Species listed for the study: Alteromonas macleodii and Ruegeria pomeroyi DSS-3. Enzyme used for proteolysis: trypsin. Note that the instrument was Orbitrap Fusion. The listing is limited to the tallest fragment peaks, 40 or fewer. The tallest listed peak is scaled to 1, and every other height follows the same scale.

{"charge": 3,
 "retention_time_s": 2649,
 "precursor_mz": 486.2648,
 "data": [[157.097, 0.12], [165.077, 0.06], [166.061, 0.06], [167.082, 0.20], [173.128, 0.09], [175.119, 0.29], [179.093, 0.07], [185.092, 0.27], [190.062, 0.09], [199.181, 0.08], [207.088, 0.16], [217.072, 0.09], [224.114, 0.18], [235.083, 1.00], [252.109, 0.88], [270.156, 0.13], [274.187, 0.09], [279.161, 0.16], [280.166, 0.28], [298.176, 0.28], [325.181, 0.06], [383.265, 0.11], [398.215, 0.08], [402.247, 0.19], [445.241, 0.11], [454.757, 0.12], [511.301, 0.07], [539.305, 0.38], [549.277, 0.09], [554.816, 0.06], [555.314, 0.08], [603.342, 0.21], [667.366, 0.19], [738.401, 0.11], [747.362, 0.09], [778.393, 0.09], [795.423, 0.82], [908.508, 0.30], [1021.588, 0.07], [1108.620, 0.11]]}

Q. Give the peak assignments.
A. int(PS-28) = 157.097, int(PS-18) = 167.082, y1 = 175.119, int(PS) = 185.092, a2 = 224.114, b2-17 = 235.083, b2 = 252.109, y4^2+ = 270.156, y2 = 274.187, int(PSL-18) = 280.166, int(PSL) = 298.176, y7^2+ = 398.215, y3 = 402.247, y8^2+ = 454.757, y9^2+ = 511.301, y4 = 539.305, b5 = 549.277, y10^2+ = 554.816, y10^2+ isotope = 555.314, y11^2+ = 603.342, y5 = 667.366, y6 = 738.401, y7-17 = 778.393, y7 = 795.423, y8 = 908.508, y9 = 1021.588, y10 = 1108.620

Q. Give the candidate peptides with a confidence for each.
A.
#1 NHPSLIGAQHQVR 0.99

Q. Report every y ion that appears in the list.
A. y1, y2, y3, y4, y5, y6, y7, y8, y9, y10 and y11.

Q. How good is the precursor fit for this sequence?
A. m/z (calc) = 486.2638; error = +2.1 ppm.

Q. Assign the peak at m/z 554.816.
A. The annotation at m/z 554.816 is y10^2+, which stands for the last 10 residues (SLIGAQHQVR), charge 2+.